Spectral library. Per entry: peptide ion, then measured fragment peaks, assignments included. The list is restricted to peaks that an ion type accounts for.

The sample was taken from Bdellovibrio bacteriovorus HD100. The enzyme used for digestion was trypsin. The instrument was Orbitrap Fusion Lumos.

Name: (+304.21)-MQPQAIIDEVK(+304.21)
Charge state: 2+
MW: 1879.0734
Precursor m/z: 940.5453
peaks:
1) <1330.704, 16> = b9
2) <1316.774, 54> = y9
3) <1201.656, 16> = b8
4) <1091.663, 13> = y7
5) <1086.627, 14> = b7
6) <1020.622, 12> = y6
7) <973.547, 25> = b6
8) <907.541, 27> = y5
9) <860.462, 24> = b5
10) <794.457, 27> = y4
11) <789.424, 16> = b4
12) <679.431, 21> = y3
13) <661.422, 9> = y3-H2O
14) <564.312, 87> = b2
15) <550.388, 16> = y2
16) <536.318, 17> = a2
17) <451.319, 100> = y1
18) <436.254, 55> = b1
19) <408.262, 17> = a1
20) <305.214, 24> = intact tag
21) <297.155, 10> = internal PQA
Confidence in the match: 99%

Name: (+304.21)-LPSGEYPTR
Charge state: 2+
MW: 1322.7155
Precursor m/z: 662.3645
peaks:
1) <951.510, 14> = b6
2) <923.514, 5> = a6
3) <906.429, 100> = y8
4) <889.404, 9> = y8-NH3
5) <888.421, 6> = y8-H2O
6) <788.447, 31> = b5
7) <760.456, 6> = a5
8) <722.345, 5> = y6
9) <602.381, 5> = b3
10) <536.281, 46> = y4
11) <534.218, 9> = internal PSGEY
12) <519.255, 6> = y4-NH3
13) <418.298, 65> = b1
14) <390.302, 34> = a1
15) <373.219, 12> = y3
16) <371.155, 8> = internal PSGE
17) <356.192, 27> = y3-NH3
18) <305.213, 24> = intact tag
19) <259.140, 5> = y2-NH3
Confidence in the match: 99%

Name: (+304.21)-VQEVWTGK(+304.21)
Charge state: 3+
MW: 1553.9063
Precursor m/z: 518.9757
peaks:
1) <946.532, 1> = b5
2) <795.467, 11> = y4
3) <777.459, 3> = y4-H2O
4) <760.452, 45> = b4
5) <743.424, 2> = b4-NH3
6) <732.457, 9> = a4
7) <661.383, 100> = b3
8) <633.389, 13> = a3
9) <609.388, 46> = y3
10) <591.378, 3> = y3-H2O
11) <532.341, 34> = b2
12) <508.340, 64> = y2
13) <451.319, 23> = y1
14) <404.282, 29> = b1
15) <389.726, 5> = y4-NH3++
16) <376.288, 5> = a1
17) <305.214, 8> = intact tag
18) <159.091, 39> = immonium W
Confidence in the match: 99%